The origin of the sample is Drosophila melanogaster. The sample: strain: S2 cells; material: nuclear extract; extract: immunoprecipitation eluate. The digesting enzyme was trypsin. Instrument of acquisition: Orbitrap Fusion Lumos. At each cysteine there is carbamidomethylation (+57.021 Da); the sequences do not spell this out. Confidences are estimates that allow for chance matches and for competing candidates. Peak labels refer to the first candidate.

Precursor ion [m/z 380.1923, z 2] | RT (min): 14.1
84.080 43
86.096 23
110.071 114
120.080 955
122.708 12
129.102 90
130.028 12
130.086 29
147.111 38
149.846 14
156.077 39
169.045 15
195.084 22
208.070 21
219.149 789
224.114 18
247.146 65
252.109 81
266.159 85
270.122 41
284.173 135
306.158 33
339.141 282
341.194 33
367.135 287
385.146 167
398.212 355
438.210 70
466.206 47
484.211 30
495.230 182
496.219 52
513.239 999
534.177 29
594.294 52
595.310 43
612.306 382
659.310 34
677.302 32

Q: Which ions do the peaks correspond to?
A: 147.111 -> y1+; 284.173 -> y2+; 341.194 -> y3+; 398.212 -> y4+; 513.239 -> y5+; 612.306 -> y6+; 247.146 -> b2+; 129.102 -> y1-H2O+; 130.086 -> y1-NH3+; 266.159 -> y2-H2O+; 495.230 -> y5-H2O+; 496.219 -> y5-NH3+; 594.294 -> y6-H2O+; 219.149 -> a2+; 252.109 -> internal GGH; 367.135 -> internal DGGH; 84.080 -> immonium K-NH3; 110.071 -> immonium H; 120.080 -> immonium F

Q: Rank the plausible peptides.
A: FVDGGHK - confident

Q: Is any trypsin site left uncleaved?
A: Count: 0.

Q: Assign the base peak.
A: m/z 513.239 is assigned as y5+, that is, the last 5 residues (DGGHK), charge 1+.

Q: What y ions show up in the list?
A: y1, y2, y3, y4, y5 and y6.